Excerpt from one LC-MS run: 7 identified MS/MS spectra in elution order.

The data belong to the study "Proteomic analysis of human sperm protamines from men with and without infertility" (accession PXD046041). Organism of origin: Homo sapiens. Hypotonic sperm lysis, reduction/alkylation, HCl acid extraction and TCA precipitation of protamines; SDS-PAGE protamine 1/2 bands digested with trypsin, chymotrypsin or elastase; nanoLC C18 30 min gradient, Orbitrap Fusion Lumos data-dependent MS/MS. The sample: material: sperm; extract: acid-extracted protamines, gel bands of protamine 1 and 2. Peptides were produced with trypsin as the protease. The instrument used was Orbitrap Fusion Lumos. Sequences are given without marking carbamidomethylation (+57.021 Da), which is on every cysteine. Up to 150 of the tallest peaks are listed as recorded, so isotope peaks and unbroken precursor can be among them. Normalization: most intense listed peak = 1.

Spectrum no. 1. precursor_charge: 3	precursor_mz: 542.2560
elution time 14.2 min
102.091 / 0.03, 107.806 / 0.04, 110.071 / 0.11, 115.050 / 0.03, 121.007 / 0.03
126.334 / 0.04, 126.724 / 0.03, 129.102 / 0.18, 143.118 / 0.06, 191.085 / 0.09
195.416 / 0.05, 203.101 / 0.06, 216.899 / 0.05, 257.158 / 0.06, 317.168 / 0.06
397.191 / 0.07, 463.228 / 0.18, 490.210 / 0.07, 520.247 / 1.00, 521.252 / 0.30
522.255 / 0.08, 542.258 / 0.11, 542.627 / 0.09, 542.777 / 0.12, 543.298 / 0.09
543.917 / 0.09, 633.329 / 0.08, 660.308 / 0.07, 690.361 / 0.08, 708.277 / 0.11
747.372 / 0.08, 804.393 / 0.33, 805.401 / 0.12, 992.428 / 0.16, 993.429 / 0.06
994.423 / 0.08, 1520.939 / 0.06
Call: SMKGSCGIGGGIGGGSSR, 90%
Backbone bonds with an ion: 6 of 17
Assignments:
463.228 y5
520.247 y6
633.329 y7
317.168 y7++
747.372 y9
804.393 y10
708.277 b7
992.428 b11
191.085 a2
115.050 int GG
521.252 y6 M+1
522.255 y6 M+2
805.401 y10 M+1
993.429 b11 M+1

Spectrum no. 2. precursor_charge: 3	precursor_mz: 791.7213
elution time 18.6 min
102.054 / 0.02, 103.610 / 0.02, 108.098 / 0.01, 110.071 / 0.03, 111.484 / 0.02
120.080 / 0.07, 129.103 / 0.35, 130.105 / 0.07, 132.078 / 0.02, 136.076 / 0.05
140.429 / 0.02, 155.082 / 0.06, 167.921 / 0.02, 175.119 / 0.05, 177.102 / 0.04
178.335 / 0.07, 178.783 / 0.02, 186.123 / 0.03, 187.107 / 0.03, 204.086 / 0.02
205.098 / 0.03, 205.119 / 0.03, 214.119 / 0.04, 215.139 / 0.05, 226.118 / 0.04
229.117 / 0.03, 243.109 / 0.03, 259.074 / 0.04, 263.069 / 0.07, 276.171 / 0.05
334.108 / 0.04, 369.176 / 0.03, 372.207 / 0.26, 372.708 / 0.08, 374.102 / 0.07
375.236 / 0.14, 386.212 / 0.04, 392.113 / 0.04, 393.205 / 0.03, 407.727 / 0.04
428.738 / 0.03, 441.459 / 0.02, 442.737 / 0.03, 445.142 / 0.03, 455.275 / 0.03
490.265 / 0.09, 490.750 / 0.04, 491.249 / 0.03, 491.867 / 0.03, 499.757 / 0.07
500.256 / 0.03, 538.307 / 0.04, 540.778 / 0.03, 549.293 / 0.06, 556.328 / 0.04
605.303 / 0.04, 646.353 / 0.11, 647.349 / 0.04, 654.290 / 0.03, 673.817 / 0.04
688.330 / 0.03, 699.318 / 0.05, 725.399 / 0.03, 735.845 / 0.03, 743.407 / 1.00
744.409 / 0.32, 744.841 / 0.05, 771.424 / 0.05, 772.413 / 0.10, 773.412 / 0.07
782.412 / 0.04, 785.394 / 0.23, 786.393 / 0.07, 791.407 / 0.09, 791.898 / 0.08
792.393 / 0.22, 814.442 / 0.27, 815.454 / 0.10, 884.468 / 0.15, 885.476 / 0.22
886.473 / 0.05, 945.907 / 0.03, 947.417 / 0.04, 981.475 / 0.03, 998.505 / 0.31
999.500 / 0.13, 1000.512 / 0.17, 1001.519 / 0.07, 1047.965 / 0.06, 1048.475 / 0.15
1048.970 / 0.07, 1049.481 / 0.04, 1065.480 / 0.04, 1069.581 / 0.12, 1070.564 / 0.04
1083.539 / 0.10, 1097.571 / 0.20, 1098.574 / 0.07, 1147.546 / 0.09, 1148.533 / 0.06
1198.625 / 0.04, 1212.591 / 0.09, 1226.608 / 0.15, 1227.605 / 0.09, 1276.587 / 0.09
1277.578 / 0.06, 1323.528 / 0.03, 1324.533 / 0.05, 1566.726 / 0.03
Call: LRGQTGGDVNVEM[Oxidation]DAAPGVDLSR, 99%
Backbone bonds with an ion: 15 of 22; From protein: Keratin, type I cytoskeletal 16 (KRT16, P08779)
Assignments:
175.119 y1
375.236 y3
490.265 y4
646.353 y6
743.407 y7
372.207 y7++
814.442 y8
407.727 y8++
885.476 y9
1000.512 y10
1147.546 y11
1276.587 y12
688.330 y13++
455.275 b4
556.328 b5
785.394 b8
393.205 b8++
884.468 b9
442.737 b9++
998.505 b10
499.757 b10++
1097.571 b11
549.293 b11++
1226.608 b12
744.841 b14++
725.399 y7-H2O
1212.591 y12-CH4SO
538.307 b5-H2O
981.475 b10-NH3
490.750 b10-H2O++
540.778 b11-NH3++
605.303 b12-NH3++
735.845 b14-H2O++
1069.581 a11
1198.625 a12
155.082 int PG
186.123 int VN-CO
214.119 int VN
226.118 int APG
229.117 int VE
263.069 int M[Oxidation]D
334.108 int M[Oxidation]DA
369.176 int PGVD
374.102 int EM[Oxidation]D-H2O
392.113 int EM[Oxidation]D
102.054 Imm-E
372.708 y7++ M+1
491.249 b10-H2O++ M+1
500.256 b10++ M+1
744.409 y7 M+1
786.393 b8 M+1
886.473 y9 M+1
999.500 b10 M+1
1001.519 y10 M+1
1098.574 b11 M+1
1227.605 b12 M+1

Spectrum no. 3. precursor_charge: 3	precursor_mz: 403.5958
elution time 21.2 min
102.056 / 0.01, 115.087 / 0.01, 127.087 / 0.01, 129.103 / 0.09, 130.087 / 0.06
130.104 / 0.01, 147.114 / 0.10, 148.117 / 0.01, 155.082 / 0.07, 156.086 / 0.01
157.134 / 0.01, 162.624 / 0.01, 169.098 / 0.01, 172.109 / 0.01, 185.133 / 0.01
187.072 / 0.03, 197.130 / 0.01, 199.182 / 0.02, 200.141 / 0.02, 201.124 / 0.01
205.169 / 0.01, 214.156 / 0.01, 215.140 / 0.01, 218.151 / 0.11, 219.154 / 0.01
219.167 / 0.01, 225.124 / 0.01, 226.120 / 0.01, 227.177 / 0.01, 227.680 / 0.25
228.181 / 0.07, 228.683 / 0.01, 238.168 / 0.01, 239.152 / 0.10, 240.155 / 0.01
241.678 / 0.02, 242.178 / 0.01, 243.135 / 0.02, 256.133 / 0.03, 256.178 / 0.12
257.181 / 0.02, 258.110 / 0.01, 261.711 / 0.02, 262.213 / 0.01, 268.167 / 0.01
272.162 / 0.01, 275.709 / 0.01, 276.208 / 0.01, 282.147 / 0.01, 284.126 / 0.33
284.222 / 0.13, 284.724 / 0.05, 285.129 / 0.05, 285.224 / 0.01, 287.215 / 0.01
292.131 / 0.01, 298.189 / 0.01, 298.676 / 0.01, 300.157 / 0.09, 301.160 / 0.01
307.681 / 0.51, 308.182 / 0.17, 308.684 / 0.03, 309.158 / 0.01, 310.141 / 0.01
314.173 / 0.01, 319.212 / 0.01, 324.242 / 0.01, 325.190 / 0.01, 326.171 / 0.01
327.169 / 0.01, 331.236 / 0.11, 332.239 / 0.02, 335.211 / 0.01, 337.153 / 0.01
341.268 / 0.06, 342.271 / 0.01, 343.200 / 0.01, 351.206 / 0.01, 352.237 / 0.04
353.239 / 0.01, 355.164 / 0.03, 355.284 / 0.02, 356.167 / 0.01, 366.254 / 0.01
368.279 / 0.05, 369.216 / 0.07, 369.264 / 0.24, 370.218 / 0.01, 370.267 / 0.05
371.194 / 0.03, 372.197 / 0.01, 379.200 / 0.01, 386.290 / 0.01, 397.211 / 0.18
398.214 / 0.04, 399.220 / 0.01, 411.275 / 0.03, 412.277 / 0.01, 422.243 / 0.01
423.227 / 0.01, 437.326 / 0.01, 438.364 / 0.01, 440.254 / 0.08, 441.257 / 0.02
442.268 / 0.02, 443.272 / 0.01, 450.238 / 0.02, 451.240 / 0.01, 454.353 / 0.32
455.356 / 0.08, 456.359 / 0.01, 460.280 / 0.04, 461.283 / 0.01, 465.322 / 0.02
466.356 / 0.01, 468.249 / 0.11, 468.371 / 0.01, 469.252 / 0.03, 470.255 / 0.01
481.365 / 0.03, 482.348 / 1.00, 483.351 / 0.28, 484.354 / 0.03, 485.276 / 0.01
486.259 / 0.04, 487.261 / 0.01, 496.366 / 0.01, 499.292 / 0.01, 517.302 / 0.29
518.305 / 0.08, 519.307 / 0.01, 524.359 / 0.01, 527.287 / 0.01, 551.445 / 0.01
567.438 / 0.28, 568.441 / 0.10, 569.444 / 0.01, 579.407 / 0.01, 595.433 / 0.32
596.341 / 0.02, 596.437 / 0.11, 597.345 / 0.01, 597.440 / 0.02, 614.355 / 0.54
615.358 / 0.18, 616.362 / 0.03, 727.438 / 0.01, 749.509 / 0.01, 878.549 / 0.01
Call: VRLLLPGELAK, 99%
Backbone bonds with an ion: 9 of 10
Assignments:
147.114 y1
218.151 y2
331.236 y3
460.280 y4
517.302 y5
614.355 y6
307.681 y6++
727.438 y7
256.178 b2
369.264 b3
185.133 b3++
482.348 b4
241.678 b4++
595.433 b5
749.509 b7
878.549 b8
129.103 y1-H2O
130.087 y1-NH3
200.141 y2-H2O
201.124 y2-NH3
442.268 y4-H2O
499.292 y5-H2O
596.341 y6-H2O
298.676 y6-H2O++
238.168 b2-H2O
239.152 b2-NH3
352.237 b3-NH3
465.322 b4-NH3
366.254 b7-H2O++
341.268 a3
454.353 a4
567.438 a5
127.087 int PG-CO
155.082 int PG
187.072 int GE
199.182 int LL-CO
215.140 int EL-CO
225.124 int EL-H2O
227.177 int LL
243.135 int EL
268.167 int LPG
282.147 int GEL-H2O
284.126 int PGE
300.157 int GEL
314.173 int ELA
371.194 int GELA
397.211 int LPGE
468.249 int PGELA
496.366 int RLLL
102.056 Imm-E
148.117 y1 M+1
156.086 int PG M+1
219.154 y2 M+1
240.155 b2-NH3 M+1
242.178 b4++ M+1
257.181 b2 M+1
285.129 int PGE M+1
301.160 int GEL M+1
308.182 y6++ M+1
308.684 y6++ M+2
332.239 y3 M+1
342.271 a3 M+1
353.239 b3-NH3 M+1
370.267 b3 M+1
372.197 int GELA M+1
398.214 int LPGE M+1
399.220 int LPGE M+2
443.272 y4-H2O M+1
455.356 a4 M+1
456.359 a4 M+2
461.283 y4 M+1
469.252 int PGELA M+1
470.255 int PGELA M+2
483.351 b4 M+1
484.354 b4 M+2
518.305 y5 M+1
519.307 y5 M+2
568.441 a5 M+1
569.444 a5 M+2
596.437 b5 M+1
597.345 y6-H2O M+1
597.440 b5 M+2
615.358 y6 M+1
616.362 y6 M+2

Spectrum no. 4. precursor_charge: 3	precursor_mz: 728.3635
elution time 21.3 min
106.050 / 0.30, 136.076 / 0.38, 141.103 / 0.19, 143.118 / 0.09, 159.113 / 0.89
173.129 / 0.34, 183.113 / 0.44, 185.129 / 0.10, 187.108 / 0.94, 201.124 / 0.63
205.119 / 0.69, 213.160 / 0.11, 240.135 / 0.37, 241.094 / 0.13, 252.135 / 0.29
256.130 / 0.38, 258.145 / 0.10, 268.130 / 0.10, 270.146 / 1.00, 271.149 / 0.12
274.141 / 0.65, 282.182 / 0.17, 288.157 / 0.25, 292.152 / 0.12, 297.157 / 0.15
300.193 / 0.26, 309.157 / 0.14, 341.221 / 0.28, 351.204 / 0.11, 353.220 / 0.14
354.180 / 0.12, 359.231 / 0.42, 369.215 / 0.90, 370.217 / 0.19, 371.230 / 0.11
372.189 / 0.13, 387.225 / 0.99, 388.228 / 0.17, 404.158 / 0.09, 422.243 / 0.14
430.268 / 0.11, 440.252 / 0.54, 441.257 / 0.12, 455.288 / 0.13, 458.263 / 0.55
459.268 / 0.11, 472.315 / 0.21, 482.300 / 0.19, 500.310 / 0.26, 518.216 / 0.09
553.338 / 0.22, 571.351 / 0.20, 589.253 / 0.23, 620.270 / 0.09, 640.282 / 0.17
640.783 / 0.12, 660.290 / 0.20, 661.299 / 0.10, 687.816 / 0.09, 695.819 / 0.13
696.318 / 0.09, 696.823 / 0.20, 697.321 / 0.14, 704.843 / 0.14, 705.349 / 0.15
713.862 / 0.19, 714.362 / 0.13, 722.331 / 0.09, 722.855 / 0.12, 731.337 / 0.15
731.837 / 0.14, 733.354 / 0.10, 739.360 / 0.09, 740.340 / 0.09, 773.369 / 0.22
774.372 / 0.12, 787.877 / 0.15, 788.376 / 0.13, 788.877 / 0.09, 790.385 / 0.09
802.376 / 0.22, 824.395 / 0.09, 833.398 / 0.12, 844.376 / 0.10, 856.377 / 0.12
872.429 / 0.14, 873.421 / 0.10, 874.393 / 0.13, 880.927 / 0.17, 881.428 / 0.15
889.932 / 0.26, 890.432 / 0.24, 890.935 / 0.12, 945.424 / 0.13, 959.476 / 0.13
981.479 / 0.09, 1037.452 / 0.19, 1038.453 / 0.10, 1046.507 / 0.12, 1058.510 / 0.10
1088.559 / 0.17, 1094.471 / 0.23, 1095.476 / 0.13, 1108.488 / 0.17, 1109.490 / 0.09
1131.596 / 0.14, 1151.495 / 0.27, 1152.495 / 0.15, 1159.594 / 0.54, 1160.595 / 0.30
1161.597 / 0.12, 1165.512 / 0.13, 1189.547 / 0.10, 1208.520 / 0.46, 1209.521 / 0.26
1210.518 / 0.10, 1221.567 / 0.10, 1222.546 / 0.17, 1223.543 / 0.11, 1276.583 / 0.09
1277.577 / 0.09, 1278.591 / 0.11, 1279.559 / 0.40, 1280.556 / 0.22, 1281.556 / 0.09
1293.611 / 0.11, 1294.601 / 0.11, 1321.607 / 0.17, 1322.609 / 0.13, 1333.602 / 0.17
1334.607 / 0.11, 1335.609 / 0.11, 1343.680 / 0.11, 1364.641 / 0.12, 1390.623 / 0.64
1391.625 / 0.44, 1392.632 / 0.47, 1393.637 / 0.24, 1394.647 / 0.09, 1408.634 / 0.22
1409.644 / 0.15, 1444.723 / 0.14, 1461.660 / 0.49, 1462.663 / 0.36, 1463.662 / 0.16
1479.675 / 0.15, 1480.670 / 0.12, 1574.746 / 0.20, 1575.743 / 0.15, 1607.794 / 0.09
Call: ISSVLAGGSCRAPSTYGGGLSVS, 99%
Backbone bonds with an ion: 14 of 22
Assignments:
106.050 y1
205.119 y2
292.152 y3
739.360 y8
201.124 b2
288.157 b3
387.225 b4
500.310 b5
571.351 b6
1088.559 b11
1159.594 b12
1343.680 b14
1444.723 b15
1607.794 b16
889.932 b19++
187.108 y2-H2O
274.141 y3-H2O
183.113 b2-H2O
270.146 b3-H2O
369.215 b4-H2O
482.300 b5-H2O
553.338 b6-H2O
713.862 b15-H2O++
824.395 b17-NH3++
880.927 b19-H2O++
981.479 b21-NH3++
173.129 a2
359.231 a4
472.315 a5
1131.596 a12
185.129 int LA
213.160 int VL
240.135 int GLS-H2O
256.130 int APS
258.145 int GLS
282.182 int SVL-H2O
300.193 int SVL
341.221 int VLAG
371.230 int SVLA
136.076 Imm-Y
271.149 b3-H2O M+1
370.217 b4-H2O M+1
388.228 b4 M+1
714.362 b15-H2O++ M+1
881.428 b19-H2O++ M+1
890.432 b19++ M+1
890.935 b19++ M+2
1160.595 b12 M+1
1161.597 b12 M+2

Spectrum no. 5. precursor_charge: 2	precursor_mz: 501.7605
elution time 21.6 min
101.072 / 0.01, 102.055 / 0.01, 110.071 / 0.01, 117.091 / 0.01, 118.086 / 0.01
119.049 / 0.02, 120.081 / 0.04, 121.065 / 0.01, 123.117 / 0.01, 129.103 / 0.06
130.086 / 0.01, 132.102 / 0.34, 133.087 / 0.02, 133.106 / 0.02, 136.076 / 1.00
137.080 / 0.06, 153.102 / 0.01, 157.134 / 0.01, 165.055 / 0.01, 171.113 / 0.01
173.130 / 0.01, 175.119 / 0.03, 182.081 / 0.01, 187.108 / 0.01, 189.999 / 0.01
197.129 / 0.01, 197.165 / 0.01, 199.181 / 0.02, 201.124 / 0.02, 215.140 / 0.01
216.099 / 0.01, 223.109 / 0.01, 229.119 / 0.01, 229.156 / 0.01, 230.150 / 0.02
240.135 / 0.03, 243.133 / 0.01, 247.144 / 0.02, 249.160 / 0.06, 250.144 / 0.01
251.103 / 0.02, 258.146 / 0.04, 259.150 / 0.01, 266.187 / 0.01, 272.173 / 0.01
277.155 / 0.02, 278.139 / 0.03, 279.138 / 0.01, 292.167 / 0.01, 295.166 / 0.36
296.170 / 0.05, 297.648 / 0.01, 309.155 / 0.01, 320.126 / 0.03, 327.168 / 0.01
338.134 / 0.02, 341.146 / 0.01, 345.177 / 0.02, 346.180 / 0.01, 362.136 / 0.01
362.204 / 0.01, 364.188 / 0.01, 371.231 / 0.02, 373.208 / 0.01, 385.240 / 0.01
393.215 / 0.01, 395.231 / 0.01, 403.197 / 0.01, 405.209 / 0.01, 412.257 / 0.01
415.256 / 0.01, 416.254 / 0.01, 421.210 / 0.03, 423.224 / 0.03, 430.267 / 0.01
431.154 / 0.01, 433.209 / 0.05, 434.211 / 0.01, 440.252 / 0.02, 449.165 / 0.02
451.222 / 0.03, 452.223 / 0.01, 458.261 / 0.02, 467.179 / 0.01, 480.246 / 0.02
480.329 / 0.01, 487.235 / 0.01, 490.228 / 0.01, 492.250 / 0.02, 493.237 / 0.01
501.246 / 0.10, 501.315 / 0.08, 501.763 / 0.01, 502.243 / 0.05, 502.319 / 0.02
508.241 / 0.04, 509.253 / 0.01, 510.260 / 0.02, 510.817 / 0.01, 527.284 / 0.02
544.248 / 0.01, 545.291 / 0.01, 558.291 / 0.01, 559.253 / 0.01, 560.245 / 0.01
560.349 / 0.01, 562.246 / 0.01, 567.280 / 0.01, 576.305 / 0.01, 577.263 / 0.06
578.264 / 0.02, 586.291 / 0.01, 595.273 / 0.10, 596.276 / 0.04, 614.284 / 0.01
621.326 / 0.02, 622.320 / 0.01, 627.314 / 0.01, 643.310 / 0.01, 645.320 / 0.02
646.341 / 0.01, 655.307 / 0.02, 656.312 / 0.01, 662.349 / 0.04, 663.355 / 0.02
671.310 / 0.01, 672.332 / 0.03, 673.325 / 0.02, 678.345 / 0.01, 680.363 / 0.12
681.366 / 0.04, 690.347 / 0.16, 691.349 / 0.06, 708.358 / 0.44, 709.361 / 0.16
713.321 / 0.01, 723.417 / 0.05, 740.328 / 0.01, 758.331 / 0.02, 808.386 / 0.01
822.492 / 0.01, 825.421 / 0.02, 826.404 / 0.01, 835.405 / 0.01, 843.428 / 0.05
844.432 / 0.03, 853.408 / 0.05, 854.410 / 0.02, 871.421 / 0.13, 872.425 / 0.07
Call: KESYSIYI, 99%
Backbone bonds with an ion: 6 of 7; From protein: Histone H2B type 1-A (H2BC1, Q96A08)
Assignments:
132.102 y1
295.166 y2
258.146 b2
345.177 b3
508.241 b4
595.273 b5
708.358 b6
871.421 b7
277.155 y2-H2O
240.135 b2-H2O
327.168 b3-H2O
490.228 b4-H2O
577.263 b5-H2O
690.347 b6-H2O
853.408 b7-H2O
230.150 a2
480.246 a4
567.280 a5
680.363 a6
843.428 a7
501.763 precursor++
173.130 int SI-CO
201.124 int SI
223.109 int SY-CO
251.103 int SY
320.126 int SYS-H2O
338.134 int SYS
346.180 int YSI-H2O
364.188 int YSI
451.222 int SYSI
467.179 int ESYS
102.055 Imm-E
136.076 Imm-Y
133.106 y1 M+1
137.080 Imm-Y M+1
259.150 b2 M+1
296.170 y2 M+1
452.223 int SYSI M+1
578.264 b5-H2O M+1
596.276 b5 M+1
681.366 a6 M+1
691.349 b6-H2O M+1
709.361 b6 M+1
844.432 a7 M+1
854.410 b7-H2O M+1
872.425 b7 M+1

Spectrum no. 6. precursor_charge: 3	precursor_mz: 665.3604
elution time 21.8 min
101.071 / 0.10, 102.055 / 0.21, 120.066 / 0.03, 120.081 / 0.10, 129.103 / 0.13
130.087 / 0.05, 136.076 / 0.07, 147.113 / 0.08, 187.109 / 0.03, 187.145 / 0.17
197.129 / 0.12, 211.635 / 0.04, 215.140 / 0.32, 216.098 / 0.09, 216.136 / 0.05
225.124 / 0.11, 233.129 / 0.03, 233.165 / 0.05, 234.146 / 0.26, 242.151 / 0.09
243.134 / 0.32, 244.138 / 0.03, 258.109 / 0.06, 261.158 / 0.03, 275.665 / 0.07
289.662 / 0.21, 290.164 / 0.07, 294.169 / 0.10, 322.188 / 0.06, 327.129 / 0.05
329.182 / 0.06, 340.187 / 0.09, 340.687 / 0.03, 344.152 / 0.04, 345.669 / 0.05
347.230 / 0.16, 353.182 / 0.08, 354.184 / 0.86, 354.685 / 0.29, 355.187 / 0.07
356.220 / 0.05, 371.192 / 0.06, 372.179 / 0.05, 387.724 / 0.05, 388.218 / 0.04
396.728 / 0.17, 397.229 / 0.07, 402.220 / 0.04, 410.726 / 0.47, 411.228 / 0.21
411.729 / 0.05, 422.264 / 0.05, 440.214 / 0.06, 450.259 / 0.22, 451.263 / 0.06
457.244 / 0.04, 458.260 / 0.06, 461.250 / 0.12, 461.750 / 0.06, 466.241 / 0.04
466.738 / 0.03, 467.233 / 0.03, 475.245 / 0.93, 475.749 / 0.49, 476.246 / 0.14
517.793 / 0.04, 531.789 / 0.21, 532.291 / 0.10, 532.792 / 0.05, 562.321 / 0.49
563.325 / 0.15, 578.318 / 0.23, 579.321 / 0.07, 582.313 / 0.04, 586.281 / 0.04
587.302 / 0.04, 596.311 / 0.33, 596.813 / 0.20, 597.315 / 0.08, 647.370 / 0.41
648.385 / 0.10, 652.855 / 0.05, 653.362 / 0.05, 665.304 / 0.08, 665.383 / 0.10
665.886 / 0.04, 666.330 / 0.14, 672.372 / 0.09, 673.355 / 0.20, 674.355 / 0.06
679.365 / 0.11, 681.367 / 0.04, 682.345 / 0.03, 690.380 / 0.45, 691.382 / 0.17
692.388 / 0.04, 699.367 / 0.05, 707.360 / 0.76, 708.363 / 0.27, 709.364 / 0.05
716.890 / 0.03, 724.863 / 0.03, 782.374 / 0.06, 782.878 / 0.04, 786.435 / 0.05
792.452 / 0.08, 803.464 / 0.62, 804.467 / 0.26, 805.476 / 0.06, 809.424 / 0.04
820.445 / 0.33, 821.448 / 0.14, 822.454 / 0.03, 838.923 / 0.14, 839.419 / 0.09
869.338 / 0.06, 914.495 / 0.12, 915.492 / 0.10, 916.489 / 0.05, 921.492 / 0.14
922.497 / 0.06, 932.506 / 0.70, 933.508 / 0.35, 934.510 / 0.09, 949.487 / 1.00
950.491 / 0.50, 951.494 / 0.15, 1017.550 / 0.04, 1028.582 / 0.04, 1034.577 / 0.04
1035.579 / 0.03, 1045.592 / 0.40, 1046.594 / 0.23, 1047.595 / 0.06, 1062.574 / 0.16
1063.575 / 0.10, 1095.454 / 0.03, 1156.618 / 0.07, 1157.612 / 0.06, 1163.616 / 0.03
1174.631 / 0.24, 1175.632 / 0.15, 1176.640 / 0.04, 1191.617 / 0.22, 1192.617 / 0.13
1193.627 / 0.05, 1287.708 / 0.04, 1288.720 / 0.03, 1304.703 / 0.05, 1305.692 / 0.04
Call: RHGVQELEIELQSQLSK, 99%
Backbone bonds with an ion: 13 of 16; From protein: Keratin, type I cytoskeletal 9 (KRT9, P35527)
Assignments:
147.113 y1
234.146 y2
347.230 y3
562.321 y5
690.380 y6
803.464 y7
932.506 y8
1045.592 y9
1174.631 y10
1287.708 y11
294.169 b2
450.259 b4
578.318 b5
289.662 b5++
707.360 b6
354.184 b6++
820.445 b7
410.726 b7++
949.487 b8
475.245 b8++
1062.574 b9
531.789 b9++
1191.617 b10
596.311 b10++
1304.703 b11
652.855 b11++
716.890 b12++
129.103 y1-H2O
130.087 y1-NH3
216.136 y2-H2O
458.260 y4-NH3
672.372 y6-H2O
673.355 y6-NH3
786.435 y7-NH3
914.495 y8-H2O
1156.618 y10-H2O
345.669 b6-NH3++
466.241 b8-H2O++
587.302 b10-H2O++
422.264 a4
679.365 a6
792.452 a7
921.492 a8
1034.577 a9
1163.616 a10
215.140 int EL-CO
216.098 int QS
225.124 int EL-H2O
242.151 int LQ
243.134 int EL
258.109 int QE
329.182 int LQS
353.182 int QEL-H2O
356.220 int LEI
371.192 int QEL
372.179 int ELE
457.244 int LQSQ
101.071 Imm-Q
102.055 Imm-E
244.138 int EL M+1
290.164 b5++ M+1
354.685 b6++ M+1
355.187 b6++ M+2
411.228 b7++ M+1
411.729 b7++ M+2
451.263 b4 M+1
475.749 b8++ M+1
476.246 b8++ M+2
532.291 b9++ M+1
532.792 b9++ M+2
563.325 y5 M+1
579.321 b5 M+1
596.813 b10++ M+1
597.315 b10++ M+2
653.362 b11++ M+1
674.355 y6-NH3 M+1
691.382 y6 M+1
692.388 y6 M+2
708.363 b6 M+1
709.364 b6 M+2
804.467 y7 M+1
805.476 y7 M+2
821.448 b7 M+1
822.454 b7 M+2
915.492 y8-H2O M+1
916.489 y8-H2O M+2
922.497 a8 M+1
933.508 y8 M+1
934.510 y8 M+2
950.491 b8 M+1
951.494 b8 M+2
1035.579 a9 M+1
1046.594 y9 M+1
1047.595 y9 M+2
1063.575 b9 M+1
1157.612 y10-H2O M+1
1175.632 y10 M+1
1176.640 y10 M+2
1192.617 b10 M+1
1193.627 b10 M+2
1288.720 y11 M+1

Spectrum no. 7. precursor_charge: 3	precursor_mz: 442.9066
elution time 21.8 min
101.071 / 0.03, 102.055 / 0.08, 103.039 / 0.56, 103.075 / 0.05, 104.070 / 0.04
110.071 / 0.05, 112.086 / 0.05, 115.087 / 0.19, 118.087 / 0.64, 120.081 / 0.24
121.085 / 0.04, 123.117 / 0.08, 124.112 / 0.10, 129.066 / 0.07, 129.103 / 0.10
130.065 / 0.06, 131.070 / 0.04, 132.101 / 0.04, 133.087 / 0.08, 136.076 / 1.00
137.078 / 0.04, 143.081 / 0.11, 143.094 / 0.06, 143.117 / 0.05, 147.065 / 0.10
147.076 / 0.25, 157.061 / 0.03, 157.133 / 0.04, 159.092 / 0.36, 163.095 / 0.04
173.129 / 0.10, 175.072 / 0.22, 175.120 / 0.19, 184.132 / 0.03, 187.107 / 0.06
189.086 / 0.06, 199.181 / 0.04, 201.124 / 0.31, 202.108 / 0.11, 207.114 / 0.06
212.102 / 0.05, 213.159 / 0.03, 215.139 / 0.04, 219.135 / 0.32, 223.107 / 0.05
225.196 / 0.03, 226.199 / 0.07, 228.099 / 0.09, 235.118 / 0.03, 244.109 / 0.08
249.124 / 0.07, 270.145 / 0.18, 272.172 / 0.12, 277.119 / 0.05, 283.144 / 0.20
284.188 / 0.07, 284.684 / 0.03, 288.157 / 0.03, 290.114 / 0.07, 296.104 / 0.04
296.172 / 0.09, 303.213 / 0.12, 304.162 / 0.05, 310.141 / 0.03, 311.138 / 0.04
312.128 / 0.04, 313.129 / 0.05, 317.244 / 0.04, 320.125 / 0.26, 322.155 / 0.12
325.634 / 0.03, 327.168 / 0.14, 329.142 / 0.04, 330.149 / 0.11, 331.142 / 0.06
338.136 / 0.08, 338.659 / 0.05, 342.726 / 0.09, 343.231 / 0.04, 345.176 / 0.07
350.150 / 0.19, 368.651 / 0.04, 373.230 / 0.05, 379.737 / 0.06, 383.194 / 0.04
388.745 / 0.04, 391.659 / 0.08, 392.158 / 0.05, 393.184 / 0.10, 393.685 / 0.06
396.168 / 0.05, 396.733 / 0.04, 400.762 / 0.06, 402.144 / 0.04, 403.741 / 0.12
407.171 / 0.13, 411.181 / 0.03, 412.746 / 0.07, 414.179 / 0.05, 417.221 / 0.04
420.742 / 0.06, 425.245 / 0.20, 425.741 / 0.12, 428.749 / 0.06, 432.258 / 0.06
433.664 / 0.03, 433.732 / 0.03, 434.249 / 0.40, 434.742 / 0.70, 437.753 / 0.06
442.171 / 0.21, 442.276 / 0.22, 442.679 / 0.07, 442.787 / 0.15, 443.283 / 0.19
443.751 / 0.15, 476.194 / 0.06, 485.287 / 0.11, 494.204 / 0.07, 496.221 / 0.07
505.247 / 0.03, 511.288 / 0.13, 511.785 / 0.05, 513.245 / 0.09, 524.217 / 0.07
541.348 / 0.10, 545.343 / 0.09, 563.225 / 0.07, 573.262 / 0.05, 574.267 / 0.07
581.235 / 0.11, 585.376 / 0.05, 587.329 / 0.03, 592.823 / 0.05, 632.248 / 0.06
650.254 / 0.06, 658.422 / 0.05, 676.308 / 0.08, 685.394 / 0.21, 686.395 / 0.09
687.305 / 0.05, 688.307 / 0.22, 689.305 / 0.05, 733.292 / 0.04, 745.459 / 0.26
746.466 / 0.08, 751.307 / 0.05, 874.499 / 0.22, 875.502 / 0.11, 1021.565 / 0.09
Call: AAYFESLLEKR, 99%
Backbone bonds with an ion: 9 of 10; From protein: Sperm surface protein Sp17 (SPA17, Q15506)
Assignments:
175.120 y1
303.213 y2
432.258 y3
545.343 y4
658.422 y5
745.459 y6
373.230 y6++
874.499 y7
437.753 y7++
1021.565 y8
511.288 y8++
592.823 y9++
143.081 b2
428.749 y7-H2O++
115.087 a2
102.055 Imm-E
112.086 Imm-R-NH3
120.081 Imm-F
136.076 Imm-Y
121.085 Imm-F M+1
137.078 Imm-Y M+1
511.785 y8++ M+1
746.466 y6 M+1
875.502 y7 M+1